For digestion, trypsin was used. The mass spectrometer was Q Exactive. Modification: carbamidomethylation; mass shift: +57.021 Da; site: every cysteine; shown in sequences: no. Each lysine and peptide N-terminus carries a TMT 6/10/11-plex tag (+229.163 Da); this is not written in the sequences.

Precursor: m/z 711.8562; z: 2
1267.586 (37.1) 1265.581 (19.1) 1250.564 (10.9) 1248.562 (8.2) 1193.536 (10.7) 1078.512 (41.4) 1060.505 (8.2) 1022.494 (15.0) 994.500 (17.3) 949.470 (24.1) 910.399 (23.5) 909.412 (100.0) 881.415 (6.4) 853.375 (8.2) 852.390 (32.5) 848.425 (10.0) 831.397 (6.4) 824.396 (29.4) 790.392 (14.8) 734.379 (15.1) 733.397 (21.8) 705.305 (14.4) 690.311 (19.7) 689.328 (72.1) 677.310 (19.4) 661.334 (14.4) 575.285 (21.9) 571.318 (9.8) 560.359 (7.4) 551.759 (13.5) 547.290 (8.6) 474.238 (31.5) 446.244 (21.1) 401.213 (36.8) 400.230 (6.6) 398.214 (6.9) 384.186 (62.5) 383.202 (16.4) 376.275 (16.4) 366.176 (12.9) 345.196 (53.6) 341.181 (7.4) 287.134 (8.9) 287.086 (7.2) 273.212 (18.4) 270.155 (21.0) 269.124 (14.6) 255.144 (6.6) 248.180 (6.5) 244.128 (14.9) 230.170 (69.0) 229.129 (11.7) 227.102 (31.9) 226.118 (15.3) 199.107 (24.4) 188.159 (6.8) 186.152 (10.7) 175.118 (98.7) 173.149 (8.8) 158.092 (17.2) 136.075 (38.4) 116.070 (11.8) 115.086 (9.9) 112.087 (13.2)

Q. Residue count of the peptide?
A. Residues: 10.

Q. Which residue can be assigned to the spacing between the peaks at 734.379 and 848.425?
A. The interval measures 114.046 and matches asparagine (N), residue mass 114.043.

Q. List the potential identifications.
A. DETNYGIPQ[+0.9840]R (secure, 99%)

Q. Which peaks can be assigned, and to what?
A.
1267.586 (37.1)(?) 1265.581 (19.1)(?) 1250.564 (10.9)(?) 1248.562 (8.2)(?) 1193.536 (10.7)(?) 1078.512 (41.4)(y9) 1060.505 (8.2)(y9-H2O) 1022.494 (15.0)(b7) 994.500 (17.3)(a7) 949.470 (24.1)(y8) 910.399 (23.5)(?) 909.412 (100.0)(b6) 881.415 (6.4)(a6) 853.375 (8.2)(?) 852.390 (32.5)(b5) 848.425 (10.0)(y7) 831.397 (6.4)(y7-NH3) 824.396 (29.4)(a5) 790.392 (14.8)(?) 734.379 (15.1)(y6) 733.397 (21.8)(?) 705.305 (14.4)(?) 690.311 (19.7)(?) 689.328 (72.1)(b4) 677.310 (19.4)(?) 661.334 (14.4)(a4) 575.285 (21.9)(b3) 571.318 (9.8)(y5) 560.359 (7.4)(?) 551.759 (13.5)(?) 547.290 (8.6)(a3) 474.238 (31.5)(b2) 446.244 (21.1)(a2) 401.213 (36.8)(y3) 400.230 (6.6)(?) 398.214 (6.9)(?) 384.186 (62.5)(y3-NH3) 383.202 (16.4)(y3-H2O) 376.275 (16.4)(?) 366.176 (12.9)(?) 345.196 (53.6)(b1) 341.181 (7.4)(?) 287.134 (8.9)(y2-NH3) 287.086 (7.2)(?) 273.212 (18.4)(?) 270.155 (21.0)(?) 269.124 (14.6)(?) 255.144 (6.6)(?) 248.180 (6.5)(?) 244.128 (14.9)(?) 230.170 (69.0)(tag ion) 229.129 (11.7)(?) 227.102 (31.9)(internal PQ[+0.9840]) 226.118 (15.3)(?) 199.107 (24.4)(internal PQ[+0.9840]-CO) 188.159 (6.8)(?) 186.152 (10.7)(?) 175.118 (98.7)(y1) 173.149 (8.8)(?) 158.092 (17.2)(y1-NH3) 136.075 (38.4)(imm Y) 116.070 (11.8)(?) 115.086 (9.9)(?) 112.087 (13.2)(imm R-NH3)

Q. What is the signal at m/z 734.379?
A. m/z: 734.379 | Ion: y6 | Description: the last 6 residues (YGIPQR), charge 1+

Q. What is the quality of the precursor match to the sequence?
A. Computed m/z 711.8568, giving -0.8 ppm error.

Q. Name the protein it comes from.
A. Small ribosomal subunit protein RACK1 (RACK1, P63244), residues 48 to 57.